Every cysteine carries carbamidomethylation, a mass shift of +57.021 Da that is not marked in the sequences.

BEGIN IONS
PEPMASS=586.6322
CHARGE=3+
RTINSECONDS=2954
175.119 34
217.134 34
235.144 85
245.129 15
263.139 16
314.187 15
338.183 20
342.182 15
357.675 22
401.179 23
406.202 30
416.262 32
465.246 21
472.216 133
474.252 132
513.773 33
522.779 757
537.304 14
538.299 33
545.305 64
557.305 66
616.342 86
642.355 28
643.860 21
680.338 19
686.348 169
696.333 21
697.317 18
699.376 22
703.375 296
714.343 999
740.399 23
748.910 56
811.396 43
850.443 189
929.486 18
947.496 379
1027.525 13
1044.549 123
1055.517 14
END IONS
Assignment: RDEAIEPPFSAEQLR
Confidence: 0.99
Other contenders: none found
Mass error: +0.2 ppm | Share of listed intensity explained: 90% | Cleavages seen: 10 of 14 | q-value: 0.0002 | Protein: DNA replication licensing factor MCM6 (MCM6, P53091) | Protein's organism: Saccharomyces cerevisiae | Order not shown by the fragments: R1-E3, I5-E6, Q13-L14
Matched peaks:
mz,ion
175.119,y1
217.134,int. PF-CO
245.129,int. PF
342.182,int. PPF
357.675,b6²⁺
401.179,b3
406.202,b7²⁺
416.262,y3
465.246,y8-H2O²⁺
472.216,b4
474.252,y8²⁺
513.773,y9-H2O²⁺
522.779,y9²⁺
545.305,y4
616.342,y5
686.348,y6-NH3
696.333,b6-H2O
697.317,b6-NH3
703.375,y6
714.343,b6
811.396,b7
850.443,y7
929.486,y8-H2O
947.496,y8
1027.525,y9-NH3
1044.549,y9
1055.517,b9

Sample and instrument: In terms of species, the sample is from Saccharomyces cerevisiae. Sample conditions: run type: fraction series; material: purified MCM2-7 double hexamer-Sld3/Sld7 protein complex; treatment: BS3 crosslinking; dose: 5 mM BS3; extract: tryptic peptides, size exclusion enriched crosslinked peptides; fraction: SEC fraction 10. Proteolytic enzyme: trypsin. Instrument: Orbitrap Fusion Lumos.